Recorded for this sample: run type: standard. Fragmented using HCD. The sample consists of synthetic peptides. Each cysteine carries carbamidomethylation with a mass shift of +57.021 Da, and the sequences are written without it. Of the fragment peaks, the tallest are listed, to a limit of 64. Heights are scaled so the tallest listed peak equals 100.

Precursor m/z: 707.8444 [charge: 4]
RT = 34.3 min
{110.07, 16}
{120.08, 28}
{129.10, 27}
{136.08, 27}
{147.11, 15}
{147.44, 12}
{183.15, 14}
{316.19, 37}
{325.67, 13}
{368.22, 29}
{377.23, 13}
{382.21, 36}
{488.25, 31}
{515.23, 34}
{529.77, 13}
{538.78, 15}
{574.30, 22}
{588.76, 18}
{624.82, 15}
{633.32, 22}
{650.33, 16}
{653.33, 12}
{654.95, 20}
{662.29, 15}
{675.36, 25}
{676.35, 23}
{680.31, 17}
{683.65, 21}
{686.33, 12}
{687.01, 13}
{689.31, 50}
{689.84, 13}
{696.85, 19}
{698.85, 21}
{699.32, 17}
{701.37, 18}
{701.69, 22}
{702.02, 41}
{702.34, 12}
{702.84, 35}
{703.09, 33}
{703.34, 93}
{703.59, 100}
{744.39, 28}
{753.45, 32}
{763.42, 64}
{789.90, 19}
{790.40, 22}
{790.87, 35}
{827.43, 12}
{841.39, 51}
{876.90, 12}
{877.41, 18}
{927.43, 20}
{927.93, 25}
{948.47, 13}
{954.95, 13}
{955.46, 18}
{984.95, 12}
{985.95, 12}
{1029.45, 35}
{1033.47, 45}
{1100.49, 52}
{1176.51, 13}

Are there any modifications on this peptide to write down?
None to report.

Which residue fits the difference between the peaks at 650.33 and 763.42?
For a gap of 113.09, the match is leucine or isoleucine (L/I), with residue mass 113.08.

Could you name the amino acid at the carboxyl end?
That is arginine (R).

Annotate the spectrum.
y9	1029.45
y9²⁺	515.23
y10 +F	1176.51
y10²⁺	588.76
y11²⁺ +F	662.29
y14²⁺ +GSI	790.87
y15²⁺ +T	841.39
y16²⁺ +A	876.90
y17²⁺ +T	927.43
y18²⁺ +D	984.95
y19²⁺ +P	1033.47
y19³⁺	689.31
b5	650.33
b5²⁺	325.67
b6 +I	763.42
b6²⁺	382.21
b8²⁺ +PD	488.25
b9²⁺ +T	538.78
b10²⁺ +A	574.30
b11²⁺ +T	624.82
b12²⁺ +G	653.33
b13²⁺ +S	696.85
b5-NH3	633.32
b9-H2O²⁺	529.77
b14-H2O²⁺	744.39
prec-H2O⁴⁺	703.34
prec-NH3⁴⁺	703.59
imm H	110.07
imm F	120.08
y17²⁺ 13C	927.93

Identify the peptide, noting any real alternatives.
* HVREQIPDTATGSIFFPHCNSASTR, 99%

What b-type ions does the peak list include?
b5, b6, b8, b9, b10, b11, b12 and b13.

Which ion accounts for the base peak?
That peak, m/z 703.59, is prec-NH3⁴⁺: the whole peptide after loss of ammonia.

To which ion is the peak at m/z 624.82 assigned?
That peak, m/z 624.82, is b11²⁺: the first 11 residues (HVREQIPDTAT), charge 2+.

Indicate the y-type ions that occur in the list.
y9, y10, y11, y14, y15, y16, y17, y18 and y19.